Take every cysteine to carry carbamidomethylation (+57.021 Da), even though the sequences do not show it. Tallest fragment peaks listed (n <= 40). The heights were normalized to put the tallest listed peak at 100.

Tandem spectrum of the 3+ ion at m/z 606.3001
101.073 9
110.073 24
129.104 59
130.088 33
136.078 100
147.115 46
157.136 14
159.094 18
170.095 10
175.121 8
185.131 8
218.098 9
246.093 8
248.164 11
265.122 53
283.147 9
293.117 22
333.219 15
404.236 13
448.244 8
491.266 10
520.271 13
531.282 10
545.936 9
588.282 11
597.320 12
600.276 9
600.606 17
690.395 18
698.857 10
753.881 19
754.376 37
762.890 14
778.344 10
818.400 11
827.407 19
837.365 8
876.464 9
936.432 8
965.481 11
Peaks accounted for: y1 at 147.115; y3 at 333.219; y4 at 448.244; y6 at 690.395; y7 at 876.464; y8(2+) at 520.271; y11(2+) at 698.857; y12(2+) at 762.890; y13(2+) at 827.407; b2 at 293.117; b6 at 778.344; y1-18 at 129.104; y1-17 at 130.088; y12-18(2+) at 753.881; y12-17(2+) at 754.376; y13-18(2+) at 818.400; a2 at 265.122; imm Q at 101.073; imm Y at 136.078; imm W at 159.094
Proposed peptides: {"YEQNKDYWNKDSVK": "99%"}
PTMs: none | Chemical formula: C81H117N21O27 | Monoisotopic mass: 1815.8428 Da | Matched intensity: 70% | Bond coverage: 9 of 13 | Residues the ladder does not order: N4-D6, N9-K10, S12-V13

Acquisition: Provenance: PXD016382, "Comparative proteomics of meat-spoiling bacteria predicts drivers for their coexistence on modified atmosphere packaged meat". Digestion protease: trypsin. Mass spectrometer Q Exactive HF-X, fragmentation HCD.